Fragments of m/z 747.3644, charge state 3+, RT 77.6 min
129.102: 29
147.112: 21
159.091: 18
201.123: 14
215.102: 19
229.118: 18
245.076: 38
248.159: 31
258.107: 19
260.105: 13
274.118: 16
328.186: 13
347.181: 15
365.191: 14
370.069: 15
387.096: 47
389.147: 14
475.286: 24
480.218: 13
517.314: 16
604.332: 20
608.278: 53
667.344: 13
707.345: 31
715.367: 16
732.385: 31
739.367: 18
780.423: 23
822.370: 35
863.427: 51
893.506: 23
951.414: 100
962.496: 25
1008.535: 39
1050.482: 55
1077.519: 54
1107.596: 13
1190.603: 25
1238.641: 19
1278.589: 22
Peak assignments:
147.112 → y1
248.159 → y2
475.286 → y4
604.332 → y5
732.385 → y6
863.427 → y7
962.496 → y8
1077.519 → y9
1190.603 → y10
365.191 → b3
480.218 → b4
608.278 → b5
707.345 → b6
822.370 → b7
951.414 → b8
1050.482 → b9
1278.589 → b11
129.102 → y1-H2O
715.367 → y6-NH3
347.181 → b3-H2O
201.123 → internal EV-CO
215.102 → internal VD
229.118 → internal EV
245.076 → internal DE
258.107 → internal QE
260.105 → internal MQ
328.186 → internal VID
389.147 → internal MQE
Potential peptides:
1) HVQN(+0.98)QVDEVIDVMQENITK | 0.98
PTMs: deamidation on N4
Molecular formula: C94H154N26O35S
Theoretical neutral mass: 2239.0791 Da
Error: -3.4 ppm
Backbone bonds with an ion: 15 of 18
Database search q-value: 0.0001
Protein: Vesicle-associated membrane protein 4 (Vamp4, O70480)
Protein positions: 55-73
Order not shown by the fragments: H1-Q3, N16-I17

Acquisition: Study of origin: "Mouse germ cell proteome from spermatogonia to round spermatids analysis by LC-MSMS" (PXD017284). Sample origin: Mus musculus. Enzymatic digestion was performed using trypsin. Setup: Q Exactive HF, HCD.